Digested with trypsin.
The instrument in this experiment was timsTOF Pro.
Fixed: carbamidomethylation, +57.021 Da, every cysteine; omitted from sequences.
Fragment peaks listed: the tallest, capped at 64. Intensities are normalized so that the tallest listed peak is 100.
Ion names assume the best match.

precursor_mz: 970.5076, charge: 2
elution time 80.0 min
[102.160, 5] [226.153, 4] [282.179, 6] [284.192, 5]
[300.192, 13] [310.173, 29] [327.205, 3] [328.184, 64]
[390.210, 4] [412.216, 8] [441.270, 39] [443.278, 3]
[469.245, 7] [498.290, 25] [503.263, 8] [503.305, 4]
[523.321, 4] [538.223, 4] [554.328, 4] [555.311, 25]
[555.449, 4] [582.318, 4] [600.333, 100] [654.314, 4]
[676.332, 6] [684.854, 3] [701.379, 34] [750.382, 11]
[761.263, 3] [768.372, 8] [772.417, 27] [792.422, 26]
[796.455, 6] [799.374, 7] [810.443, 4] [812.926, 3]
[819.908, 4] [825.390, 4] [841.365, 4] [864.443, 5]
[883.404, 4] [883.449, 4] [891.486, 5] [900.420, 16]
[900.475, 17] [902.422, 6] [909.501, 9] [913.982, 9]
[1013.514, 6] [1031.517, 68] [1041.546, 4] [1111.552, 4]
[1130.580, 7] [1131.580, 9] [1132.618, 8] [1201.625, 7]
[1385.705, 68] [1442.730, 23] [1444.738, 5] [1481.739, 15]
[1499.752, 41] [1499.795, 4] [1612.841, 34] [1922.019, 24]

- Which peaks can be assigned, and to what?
  a3 300.192; b3-H2O 310.173; b3 328.184; b4 441.270; b5 498.290; b6 555.311; y5-H2O 582.318; y5 600.333; y13-NH3^2+ 684.854; y6 701.379; y15^2+ 750.382; y7 772.417; b9-H2O 792.422; b9 810.443; y8-NH3 883.449; b10-H2O 891.486; y8 900.475; b10 909.501; y18^2+ 913.982; y9-H2O 1013.514; y9 1031.517; y10 1130.580; y10 isotope 1131.580; y11 1201.625; y13 1385.705; y14 1442.730; y15-H2O 1481.739; y15 1499.752; y16 1612.841

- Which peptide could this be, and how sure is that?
  [Acetyl]-ATLIGGPSAVMQATPEVQK
Confidence: confident, 99%
Runners-up: none